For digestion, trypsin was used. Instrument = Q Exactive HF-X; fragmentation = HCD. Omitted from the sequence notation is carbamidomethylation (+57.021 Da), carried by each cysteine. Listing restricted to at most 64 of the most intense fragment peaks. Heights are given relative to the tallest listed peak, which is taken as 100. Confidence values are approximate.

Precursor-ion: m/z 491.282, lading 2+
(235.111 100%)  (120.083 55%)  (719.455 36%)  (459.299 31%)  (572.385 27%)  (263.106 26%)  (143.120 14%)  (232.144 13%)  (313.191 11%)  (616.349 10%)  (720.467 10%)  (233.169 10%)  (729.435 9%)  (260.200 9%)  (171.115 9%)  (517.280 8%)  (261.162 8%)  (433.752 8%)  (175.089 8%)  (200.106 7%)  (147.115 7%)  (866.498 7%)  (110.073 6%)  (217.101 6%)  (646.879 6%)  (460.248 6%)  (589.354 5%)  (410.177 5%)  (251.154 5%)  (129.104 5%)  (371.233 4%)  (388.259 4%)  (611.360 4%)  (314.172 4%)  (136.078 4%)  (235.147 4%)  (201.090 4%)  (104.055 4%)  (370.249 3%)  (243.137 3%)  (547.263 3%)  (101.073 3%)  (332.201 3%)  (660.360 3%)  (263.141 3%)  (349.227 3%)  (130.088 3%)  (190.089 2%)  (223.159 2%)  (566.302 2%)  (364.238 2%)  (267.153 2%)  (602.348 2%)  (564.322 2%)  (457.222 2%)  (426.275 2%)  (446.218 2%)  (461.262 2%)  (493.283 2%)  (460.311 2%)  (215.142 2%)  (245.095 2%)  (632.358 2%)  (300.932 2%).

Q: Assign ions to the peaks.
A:
- y1 +K, 147.12
- y2 +I, 260.20
- y3 +Q, 388.26
- y4 +A, 459.30
- y5 +I, 572.39
- y6 +F, 719.46
- b2 +DF, 263.11
- b3 +F, 410.18
- y1-H2O, 129.10
- y1-NH3, 130.09
- y3-H2O, 370.25
- y3-NH3, 371.23
- b2-H2O, 245.10
- a2, 235.11
- int(AQ), 200.11
- int(FI-CO), 233.17
- int(FI), 261.16
- int(IAQ), 313.19
- int(FIA), 332.20
- int(IAQI), 426.28
- imm(Q), 101.07
- imm(F), 120.08

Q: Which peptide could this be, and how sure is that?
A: DFFIAQIK
Assignment confidence: confident, 99%
Lower-ranked matches: none close

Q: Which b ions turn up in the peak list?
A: b2 and b3.